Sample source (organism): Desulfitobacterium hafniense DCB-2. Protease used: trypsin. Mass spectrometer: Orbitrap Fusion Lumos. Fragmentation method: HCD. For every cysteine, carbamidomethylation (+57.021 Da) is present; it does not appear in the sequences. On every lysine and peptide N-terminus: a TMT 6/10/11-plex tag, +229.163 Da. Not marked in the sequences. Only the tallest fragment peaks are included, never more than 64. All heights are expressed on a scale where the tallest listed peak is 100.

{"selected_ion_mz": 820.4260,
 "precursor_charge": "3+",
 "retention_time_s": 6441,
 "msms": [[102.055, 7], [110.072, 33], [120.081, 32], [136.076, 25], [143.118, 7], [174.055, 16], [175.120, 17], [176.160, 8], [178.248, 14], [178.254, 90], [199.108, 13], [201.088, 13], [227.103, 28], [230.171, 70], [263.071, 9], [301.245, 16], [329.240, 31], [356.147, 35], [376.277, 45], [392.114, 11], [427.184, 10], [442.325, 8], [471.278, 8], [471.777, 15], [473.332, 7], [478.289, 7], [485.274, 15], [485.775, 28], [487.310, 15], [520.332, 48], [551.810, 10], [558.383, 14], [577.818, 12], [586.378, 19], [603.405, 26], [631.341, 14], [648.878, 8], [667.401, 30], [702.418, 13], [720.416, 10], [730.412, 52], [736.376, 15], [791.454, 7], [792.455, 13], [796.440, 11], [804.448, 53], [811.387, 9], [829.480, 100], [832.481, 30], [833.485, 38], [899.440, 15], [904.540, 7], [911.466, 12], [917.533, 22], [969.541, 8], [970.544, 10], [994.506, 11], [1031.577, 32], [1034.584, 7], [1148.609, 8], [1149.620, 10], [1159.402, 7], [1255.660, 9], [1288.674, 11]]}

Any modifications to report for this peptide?
Yep: dioxidation on W5 and oxidation on M12.

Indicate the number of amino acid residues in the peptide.
18 amino acid residues.

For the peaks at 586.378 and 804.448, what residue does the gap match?
That is a gap of 218.070, so it matches tryptophan (W) with dioxidation (residue mass 218.069).

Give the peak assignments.
y_1 +K at 376.28, y_3 +GS at 520.33, y_4 +F at 667.40, y_5 +E at 796.44, y_6 +D at 911.47, b_1 +V at 329.24, b_3 +TG at 487.31, b_4 +V at 586.38, b_5 +W(diox) at 804.45, b_6 +L at 917.53, b_7 +N at 1031.58, b_10 +AEG at 1288.67, y_7-64 at 994.51, a_1 at 301.25, a_4 at 558.38, int M(ox)DE at 392.11, imm. E at 102.06, imm. F at 120.08, whole tag at 230.17

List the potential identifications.
VTGVW(diox)LNAEGLM(ox)DEFGSK (prob. 0.90)

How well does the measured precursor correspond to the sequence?
+4.3 ppm, based on a calculated m/z of 820.4225.